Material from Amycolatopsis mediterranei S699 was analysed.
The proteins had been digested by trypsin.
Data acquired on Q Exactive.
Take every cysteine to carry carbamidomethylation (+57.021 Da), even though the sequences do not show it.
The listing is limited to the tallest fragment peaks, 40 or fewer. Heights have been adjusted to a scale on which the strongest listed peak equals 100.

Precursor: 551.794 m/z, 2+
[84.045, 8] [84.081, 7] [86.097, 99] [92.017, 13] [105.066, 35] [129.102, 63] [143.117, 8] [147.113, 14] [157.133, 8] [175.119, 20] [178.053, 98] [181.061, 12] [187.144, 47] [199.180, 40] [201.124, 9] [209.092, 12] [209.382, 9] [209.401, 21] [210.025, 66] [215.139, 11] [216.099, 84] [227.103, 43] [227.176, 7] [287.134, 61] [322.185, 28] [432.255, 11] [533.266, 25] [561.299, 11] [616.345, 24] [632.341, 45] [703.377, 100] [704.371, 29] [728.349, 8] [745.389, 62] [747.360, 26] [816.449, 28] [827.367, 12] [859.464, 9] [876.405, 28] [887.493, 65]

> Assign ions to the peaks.
y1 (175.119) | y4 (432.255) | y5 (561.299) | y6 (632.341) | y7 (703.377) | y8 (816.449) | y9 (887.493) | b2 (216.099) | b3 (287.134) | LS internal (201.124) | imm(E-18) (84.045) | imm(L/I) (86.097)

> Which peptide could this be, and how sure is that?
SQAIAAELSGR
Reliability: 90%

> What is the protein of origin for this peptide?
6-deoxyerythronolide-B synthase (RAM_03160, A0A9R0NR59), residues 2355 to 2365; the same sequence is also encoded elsewhere (other genes: 1).

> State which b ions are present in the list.
b2 and b3.